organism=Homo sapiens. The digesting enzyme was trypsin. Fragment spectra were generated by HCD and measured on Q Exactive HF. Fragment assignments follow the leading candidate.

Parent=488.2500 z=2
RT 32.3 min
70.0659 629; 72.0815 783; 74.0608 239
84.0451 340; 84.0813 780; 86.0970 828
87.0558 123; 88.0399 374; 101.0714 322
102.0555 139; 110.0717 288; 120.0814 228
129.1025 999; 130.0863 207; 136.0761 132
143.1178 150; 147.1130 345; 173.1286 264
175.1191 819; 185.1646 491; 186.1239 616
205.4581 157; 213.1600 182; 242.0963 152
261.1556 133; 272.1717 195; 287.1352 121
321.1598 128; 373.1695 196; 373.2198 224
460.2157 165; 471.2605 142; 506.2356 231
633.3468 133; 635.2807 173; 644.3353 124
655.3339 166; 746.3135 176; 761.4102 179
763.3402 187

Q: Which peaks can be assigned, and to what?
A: imm(V) (72.0815), imm(E-H2O) (84.0451), imm(K-NH3) (84.0813), imm(L/I) (86.0970), imm(N) (87.0558), imm(Q) (101.0714), imm(E) (102.0555), y1-H2O (129.1025), y1-NH3 (130.0863), y1 (147.1130), a2 (185.1646), b2 (213.1600), y2 (321.1598), y6-H2O²⁺ (373.1695), y4 (506.2356), y5 (635.2807), b6 (655.3339), y6-NH3 (746.3135), y6 (763.3402)

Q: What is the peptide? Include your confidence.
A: VLQEANC[Propionamide]K
Estimated confidence: high, 99%

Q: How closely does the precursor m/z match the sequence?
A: The computed m/z is 488.2500; the error is therefore -0.1 ppm.